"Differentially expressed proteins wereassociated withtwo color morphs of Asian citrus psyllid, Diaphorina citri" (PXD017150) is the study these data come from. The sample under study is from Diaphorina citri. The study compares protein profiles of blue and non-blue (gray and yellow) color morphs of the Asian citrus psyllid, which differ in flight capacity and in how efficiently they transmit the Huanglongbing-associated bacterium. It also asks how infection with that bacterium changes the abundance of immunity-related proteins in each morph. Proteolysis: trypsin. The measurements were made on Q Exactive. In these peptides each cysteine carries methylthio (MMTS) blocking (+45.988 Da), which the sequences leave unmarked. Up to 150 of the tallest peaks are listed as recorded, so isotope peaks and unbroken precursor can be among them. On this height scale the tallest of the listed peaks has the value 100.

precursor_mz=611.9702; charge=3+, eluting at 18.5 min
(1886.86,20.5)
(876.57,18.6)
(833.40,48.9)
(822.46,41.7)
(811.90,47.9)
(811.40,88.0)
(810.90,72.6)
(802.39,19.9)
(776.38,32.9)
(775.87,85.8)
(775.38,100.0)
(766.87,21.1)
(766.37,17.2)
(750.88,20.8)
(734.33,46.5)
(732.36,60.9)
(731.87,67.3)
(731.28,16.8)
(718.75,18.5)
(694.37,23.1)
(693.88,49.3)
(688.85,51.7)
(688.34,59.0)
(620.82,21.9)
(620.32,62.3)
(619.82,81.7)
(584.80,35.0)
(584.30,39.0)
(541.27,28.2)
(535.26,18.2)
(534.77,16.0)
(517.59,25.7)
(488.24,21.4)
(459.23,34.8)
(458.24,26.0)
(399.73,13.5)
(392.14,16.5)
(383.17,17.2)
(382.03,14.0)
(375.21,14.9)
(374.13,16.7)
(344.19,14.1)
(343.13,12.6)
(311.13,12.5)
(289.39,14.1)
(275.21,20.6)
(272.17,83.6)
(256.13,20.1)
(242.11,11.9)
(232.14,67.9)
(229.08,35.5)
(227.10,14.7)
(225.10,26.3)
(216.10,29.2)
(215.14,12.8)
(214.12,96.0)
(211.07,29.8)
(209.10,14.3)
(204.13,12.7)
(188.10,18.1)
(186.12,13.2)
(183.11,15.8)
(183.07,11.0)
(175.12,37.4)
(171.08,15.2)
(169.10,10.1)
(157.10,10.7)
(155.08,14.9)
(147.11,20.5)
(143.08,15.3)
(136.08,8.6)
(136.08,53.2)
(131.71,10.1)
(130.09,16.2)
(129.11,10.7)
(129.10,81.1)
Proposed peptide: GGVASSHAVAYGYRPEGR
Conf.: 0.99
Next best: n/a
PTMs: none | Error: -1.6 ppm | Share of listed intensity explained: 48% | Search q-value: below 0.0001 | Order not shown by the fragments: G1-V3, A10-R14, P15-E16
What each peak is: 136.08 -> immonium Y | 175.12 -> y1 | 186.12 -> a3 | 214.12 -> b3 | 232.14 -> y2 | 383.17 -> internal ASSH | 458.24 -> y4 | 534.77 -> y9 2+ | 584.30 -> y10 2+ | 584.80 -> y10 2+ isotope | 619.82 -> y11 2+ | 620.32 -> y11 2+ isotope | 620.82 -> y11 2+ 2nd isotope | 688.34 -> y12 2+ | 688.85 -> y12 2+ isotope | 731.87 -> y13 2+ | 732.36 -> y13 2+ isotope | 766.37 -> b9 | 766.87 -> y14-NH3 2+ | 775.38 -> y14 2+ | 802.39 -> y15-NH3 2+ | 810.90 -> y15 2+ | 811.40 -> y15 2+ isotope | 811.90 -> y15 2+ 2nd isotope